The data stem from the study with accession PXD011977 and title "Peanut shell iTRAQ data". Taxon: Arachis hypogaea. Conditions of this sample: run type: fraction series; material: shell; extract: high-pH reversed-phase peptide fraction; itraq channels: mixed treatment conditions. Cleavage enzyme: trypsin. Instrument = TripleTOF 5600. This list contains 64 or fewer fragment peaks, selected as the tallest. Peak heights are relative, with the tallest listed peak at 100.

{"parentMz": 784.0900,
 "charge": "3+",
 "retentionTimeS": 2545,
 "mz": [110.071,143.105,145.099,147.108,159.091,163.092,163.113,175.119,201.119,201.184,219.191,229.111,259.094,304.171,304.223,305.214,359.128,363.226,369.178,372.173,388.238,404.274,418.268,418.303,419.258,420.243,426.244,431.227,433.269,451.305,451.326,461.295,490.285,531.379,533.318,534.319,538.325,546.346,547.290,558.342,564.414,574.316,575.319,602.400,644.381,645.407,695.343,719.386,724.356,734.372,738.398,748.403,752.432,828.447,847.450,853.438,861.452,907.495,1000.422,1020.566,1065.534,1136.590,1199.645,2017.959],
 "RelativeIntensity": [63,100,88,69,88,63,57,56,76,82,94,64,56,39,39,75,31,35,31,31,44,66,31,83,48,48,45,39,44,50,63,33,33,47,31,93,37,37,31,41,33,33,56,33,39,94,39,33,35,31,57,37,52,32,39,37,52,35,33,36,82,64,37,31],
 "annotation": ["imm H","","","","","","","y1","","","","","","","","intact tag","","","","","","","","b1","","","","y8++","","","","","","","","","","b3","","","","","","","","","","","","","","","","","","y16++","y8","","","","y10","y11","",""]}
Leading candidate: [iTRAQ8plex]-IGAVHSVVFAGFSAESLAQR
Match probability: 0.90
Lower-ranked matches: n/a
Mass error: -11.3 ppm; Bonds covered: 7 of 19; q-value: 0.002; Precursor neutral mass: 2349.248 Da; Stretches of unproven order: G2-A3, H5-F9, G11-F12, S13-Q19